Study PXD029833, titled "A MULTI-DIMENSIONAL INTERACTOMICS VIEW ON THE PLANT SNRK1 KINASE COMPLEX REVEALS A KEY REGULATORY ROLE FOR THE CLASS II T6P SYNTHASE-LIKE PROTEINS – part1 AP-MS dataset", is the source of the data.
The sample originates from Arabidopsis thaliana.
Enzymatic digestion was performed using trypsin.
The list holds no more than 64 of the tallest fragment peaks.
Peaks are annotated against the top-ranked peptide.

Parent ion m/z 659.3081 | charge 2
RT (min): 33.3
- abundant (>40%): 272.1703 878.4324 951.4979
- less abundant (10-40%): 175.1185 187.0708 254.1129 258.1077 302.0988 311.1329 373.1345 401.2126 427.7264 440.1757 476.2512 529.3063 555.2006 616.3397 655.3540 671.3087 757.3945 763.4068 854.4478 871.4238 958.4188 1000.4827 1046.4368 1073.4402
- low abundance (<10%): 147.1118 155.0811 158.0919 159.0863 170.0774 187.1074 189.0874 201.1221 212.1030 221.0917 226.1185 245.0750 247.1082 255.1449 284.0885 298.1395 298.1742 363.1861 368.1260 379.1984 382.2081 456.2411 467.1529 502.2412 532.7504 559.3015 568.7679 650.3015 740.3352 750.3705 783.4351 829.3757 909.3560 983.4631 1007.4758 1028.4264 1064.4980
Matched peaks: 155.08 a2, 158.09 y1-NH3, 175.12 y1, 187.07 GE internal, 226.12 a3, 245.08 ED internal, 254.11 b3, 255.14 y2-NH3, 258.11 AGE internal, 272.17 y2, 284.09 GED-H2O internal, 302.10 GED internal, 311.13 b4, 373.13 AGED internal, 382.21 y6 2+, 401.21 y3, 440.18 b5, 529.31 y4, 532.75 y9 2+, 555.20 b6, 616.34 y5, 650.30 precursor-H2O 2+, 763.41 y6, 878.43 y7, 1007.48 y8, 1028.43 b10-H2O, 1046.44 b10, 1064.50 y9
Peptide call: [-17.0265]-QAAGEDFSKEPR
Confidence: 0.99
PTMs: cyclisation to pyroglutamate on the N-terminus; Formula: C56H84N16O21; Calculated monoisotopic mass: 1316.5997 Da; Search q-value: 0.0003; Order taken from the database: Q1-A3